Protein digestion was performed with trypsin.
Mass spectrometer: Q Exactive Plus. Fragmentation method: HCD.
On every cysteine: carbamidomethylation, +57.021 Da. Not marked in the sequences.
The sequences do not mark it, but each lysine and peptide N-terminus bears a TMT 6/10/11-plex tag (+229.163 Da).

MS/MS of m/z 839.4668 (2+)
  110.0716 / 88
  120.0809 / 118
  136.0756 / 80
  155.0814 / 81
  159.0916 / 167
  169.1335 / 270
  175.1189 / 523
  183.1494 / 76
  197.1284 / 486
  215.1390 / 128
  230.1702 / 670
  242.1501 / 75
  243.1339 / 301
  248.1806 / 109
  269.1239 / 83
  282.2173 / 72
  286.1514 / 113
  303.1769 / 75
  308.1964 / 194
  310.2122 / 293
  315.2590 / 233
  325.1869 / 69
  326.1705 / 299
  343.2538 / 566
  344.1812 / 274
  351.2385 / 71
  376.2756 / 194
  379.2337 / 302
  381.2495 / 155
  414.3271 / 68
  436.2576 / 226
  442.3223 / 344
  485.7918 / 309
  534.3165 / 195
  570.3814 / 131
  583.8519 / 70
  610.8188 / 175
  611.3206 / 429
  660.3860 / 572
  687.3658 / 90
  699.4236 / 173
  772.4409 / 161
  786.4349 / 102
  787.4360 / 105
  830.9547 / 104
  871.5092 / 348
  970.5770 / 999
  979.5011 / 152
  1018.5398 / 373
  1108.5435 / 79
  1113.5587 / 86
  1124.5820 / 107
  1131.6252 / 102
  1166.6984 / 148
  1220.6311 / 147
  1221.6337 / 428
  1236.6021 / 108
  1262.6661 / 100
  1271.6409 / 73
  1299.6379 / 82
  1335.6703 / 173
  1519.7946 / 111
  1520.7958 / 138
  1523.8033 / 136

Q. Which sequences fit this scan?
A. LVQEFGDLMIQR - 0.99

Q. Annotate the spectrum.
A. 120.0809 = imm(F) | 175.1189 = y1 | 230.1702 = intact tag | 286.1514 = y2-NH3 | 303.1769 = y2 | 315.2590 = a1 | 343.2538 = b1 | 414.3271 = a2 | 442.3223 = b2 | 570.3814 = b3 | 660.3860 = y5 | 699.4236 = b4 | 830.9547 = prec-NH3(2+) | 979.5011 = y8 | 1018.5398 = b7 | 1108.5435 = y9 | 1131.6252 = b8 | 1236.6021 = y10 | 1262.6661 = b9 | 1335.6703 = y11

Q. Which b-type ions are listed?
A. b1, b2, b3, b4, b7, b8 and b9.

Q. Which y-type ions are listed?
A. y1, y2, y5, y8, y9, y10 and y11.